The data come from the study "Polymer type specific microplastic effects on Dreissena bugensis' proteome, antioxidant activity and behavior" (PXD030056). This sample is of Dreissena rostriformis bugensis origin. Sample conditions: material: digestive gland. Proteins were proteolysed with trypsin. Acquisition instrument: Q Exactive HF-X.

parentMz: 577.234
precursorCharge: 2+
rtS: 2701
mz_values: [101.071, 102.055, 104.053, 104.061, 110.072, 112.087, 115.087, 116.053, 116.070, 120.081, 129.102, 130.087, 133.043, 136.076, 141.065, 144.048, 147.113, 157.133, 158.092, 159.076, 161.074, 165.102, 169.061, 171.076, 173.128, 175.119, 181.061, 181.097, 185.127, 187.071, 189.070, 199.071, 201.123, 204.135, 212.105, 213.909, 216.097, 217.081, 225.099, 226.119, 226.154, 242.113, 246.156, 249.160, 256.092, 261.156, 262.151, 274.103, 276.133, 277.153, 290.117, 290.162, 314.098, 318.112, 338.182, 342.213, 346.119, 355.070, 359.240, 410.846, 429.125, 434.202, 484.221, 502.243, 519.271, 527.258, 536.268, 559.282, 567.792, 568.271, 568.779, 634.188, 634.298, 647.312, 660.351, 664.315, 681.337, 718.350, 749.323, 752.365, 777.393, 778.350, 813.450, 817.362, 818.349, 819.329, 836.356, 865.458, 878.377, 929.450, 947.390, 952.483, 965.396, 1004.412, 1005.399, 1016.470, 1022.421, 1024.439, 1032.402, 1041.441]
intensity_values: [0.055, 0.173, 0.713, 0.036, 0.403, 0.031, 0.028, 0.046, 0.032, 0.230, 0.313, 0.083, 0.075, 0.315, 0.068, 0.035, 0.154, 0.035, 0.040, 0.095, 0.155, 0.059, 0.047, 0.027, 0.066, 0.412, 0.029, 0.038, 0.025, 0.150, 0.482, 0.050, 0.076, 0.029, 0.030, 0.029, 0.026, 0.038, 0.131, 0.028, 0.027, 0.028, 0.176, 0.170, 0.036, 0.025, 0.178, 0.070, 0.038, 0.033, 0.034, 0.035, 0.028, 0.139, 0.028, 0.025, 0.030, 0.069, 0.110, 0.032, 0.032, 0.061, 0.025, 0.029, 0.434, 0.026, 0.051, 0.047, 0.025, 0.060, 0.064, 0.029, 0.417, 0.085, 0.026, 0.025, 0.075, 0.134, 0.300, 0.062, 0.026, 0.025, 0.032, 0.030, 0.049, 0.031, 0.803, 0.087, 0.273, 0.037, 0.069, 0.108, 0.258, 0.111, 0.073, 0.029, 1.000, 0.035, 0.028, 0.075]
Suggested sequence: MGESDDC(cam)LAR
Reliability: 0.99
Mods: carbamidomethylation on C7
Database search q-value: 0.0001
From protein: 40S ribosomal protein S21 (DPMN_083403, A0A9D3YCS1)
Observed mass: 1152.453 Da
Order not shown by the fragments: none
Fragment ions: 102.06 imm E, 104.05 imm M, 112.09 imm R-NH3, 133.04 imm C(cam), 157.13 internal LA-CO, 158.09 y1-NH3, 159.08 internal GE-CO, 161.07 a2, 169.06 internal GE-H2O, 175.12 y1, 185.13 internal LA, 187.07 internal GE, 189.07 b2, 199.07 internal ES-H2O, 217.08 internal ES, 246.16 y2, 256.09 internal GES-H2O, 274.10 internal GES, 290.12 a3, 318.11 b3, 342.21 y3-NH3, 359.24 y3, 502.24 y4-NH3, 519.27 y4, 634.30 y5, 749.32 y6, 818.35 y7-H2O, 819.33 y7-NH3, 836.36 y7, 947.39 y8-H2O, 965.40 y8, 1004.41 y9-H2O, 1005.40 y9-NH3, 1022.42 y9